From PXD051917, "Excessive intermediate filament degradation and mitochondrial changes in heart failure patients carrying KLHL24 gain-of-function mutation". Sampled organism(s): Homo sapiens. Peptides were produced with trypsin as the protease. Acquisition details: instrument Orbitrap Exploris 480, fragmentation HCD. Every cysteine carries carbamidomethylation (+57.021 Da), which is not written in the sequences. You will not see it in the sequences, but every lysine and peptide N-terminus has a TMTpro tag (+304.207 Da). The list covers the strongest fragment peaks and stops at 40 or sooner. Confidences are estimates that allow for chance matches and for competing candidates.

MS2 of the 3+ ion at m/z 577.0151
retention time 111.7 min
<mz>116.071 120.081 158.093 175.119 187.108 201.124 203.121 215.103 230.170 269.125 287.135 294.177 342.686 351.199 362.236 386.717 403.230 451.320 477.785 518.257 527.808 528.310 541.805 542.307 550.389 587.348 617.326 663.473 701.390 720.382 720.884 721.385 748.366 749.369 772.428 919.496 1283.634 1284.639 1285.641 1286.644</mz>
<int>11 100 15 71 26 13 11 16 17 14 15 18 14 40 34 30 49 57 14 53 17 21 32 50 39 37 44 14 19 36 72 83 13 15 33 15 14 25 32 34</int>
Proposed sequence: GPQNAFFLVK
Est. probability: 0.99
Elemental formula: C70[13C]14H131N15[15N]4O19
Theoretical neutral mass: 1728.0220 Da
Share of listed intensity explained: 27%
Bonds covered: 8 of 9
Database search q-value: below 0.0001
Taxon: Homo sapiens
Precursor neutral mass: 1728.023 Da
Stretches of unproven order: P2-Q3
Peaks accounted for: 120.081: imm. F, 362.236: b1, 451.320: y1, 550.389: y2, 587.348: b3, 663.473: y3, 701.390: b4, 772.428: b5, 919.496: b6
Likely interfering peptide: HRLQNEIEDLMVDVER/4 at m/z 575.81, with 175.119: y1, 403.230: y3, 518.257: y4, 617.326: y5, 748.366: y6